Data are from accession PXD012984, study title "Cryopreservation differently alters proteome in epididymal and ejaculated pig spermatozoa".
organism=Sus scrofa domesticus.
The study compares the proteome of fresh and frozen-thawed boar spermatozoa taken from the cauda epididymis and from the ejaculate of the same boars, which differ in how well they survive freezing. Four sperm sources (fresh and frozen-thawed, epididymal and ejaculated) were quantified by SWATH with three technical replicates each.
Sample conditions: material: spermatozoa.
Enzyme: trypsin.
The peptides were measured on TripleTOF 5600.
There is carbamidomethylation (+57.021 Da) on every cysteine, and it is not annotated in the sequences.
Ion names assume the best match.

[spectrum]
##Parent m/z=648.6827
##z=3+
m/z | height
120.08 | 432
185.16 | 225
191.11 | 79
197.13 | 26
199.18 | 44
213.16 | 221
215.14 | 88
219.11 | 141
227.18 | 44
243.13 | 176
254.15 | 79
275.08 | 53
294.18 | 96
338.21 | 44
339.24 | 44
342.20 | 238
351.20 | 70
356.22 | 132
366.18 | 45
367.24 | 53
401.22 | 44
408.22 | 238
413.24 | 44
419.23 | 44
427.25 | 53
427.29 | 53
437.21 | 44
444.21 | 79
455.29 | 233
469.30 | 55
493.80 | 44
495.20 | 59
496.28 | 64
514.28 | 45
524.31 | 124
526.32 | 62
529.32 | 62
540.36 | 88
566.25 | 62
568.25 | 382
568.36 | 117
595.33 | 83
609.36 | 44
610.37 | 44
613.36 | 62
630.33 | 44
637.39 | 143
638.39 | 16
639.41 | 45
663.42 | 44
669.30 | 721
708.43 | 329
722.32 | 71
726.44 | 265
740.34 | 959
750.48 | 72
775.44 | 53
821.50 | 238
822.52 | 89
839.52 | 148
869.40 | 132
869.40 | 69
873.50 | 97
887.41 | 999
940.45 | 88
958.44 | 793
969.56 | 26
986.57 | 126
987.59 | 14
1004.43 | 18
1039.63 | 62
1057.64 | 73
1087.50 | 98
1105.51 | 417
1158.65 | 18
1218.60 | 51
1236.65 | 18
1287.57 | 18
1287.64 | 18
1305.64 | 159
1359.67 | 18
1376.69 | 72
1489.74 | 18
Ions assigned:
| m/z | ion |
|---|---|
| 294.18 | y(2) +FK |
| 351.20 | y(3) +G |
| 408.22 | y(4) +G |
| 568.25 | y(5) +C |
| 669.30 | y(6) +T |
| 740.34 | y(7) +A |
| 887.41 | y(8) +F |
| 444.21 | y(8)^2+ |
| 958.44 | y(9) +A |
| 1105.51 | y(10) +F |
| 1218.60 | y(11) +I |
| 1305.64 | y(12) +S |
| 1489.74 | y(14) +IA |
| 213.16 | b(2) +VL |
| 342.20 | b(3) +E |
| 455.29 | b(4) +L |
| 568.36 | b(5) +I |
| 639.41 | b(6) +A |
| 726.44 | b(7) +S |
| 839.52 | b(8) +I |
| 869.40 | y(8)-18 |
| 940.45 | y(9)-18 |
| 1087.50 | y(10)-18 |
| 708.43 | b(7)-18 |
| 821.50 | b(8)-18 |
| 1039.63 | b(10)-18 |
| 185.16 | a(2) |
| 427.29 | a(4) |
| 219.11 | internal FA |
| 227.18 | internal LI |
| 243.13 | internal LE |
| 338.21 | internal LEL-18 |
| 356.22 | internal LEL |
| 419.23 | internal ASIF |
| 437.21 | internal FAFA |
| 469.30 | internal LELI |
| 120.08 | imm. F |
Interpretation: VLELIASIFAFATCGGFK (confidence 99%)
Precursor mass error: +1.9 ppm
Explained intensity: 76%
Backbone bonds with an ion: 15 of 17
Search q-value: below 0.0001
Measured neutral mass: 1943.026 Da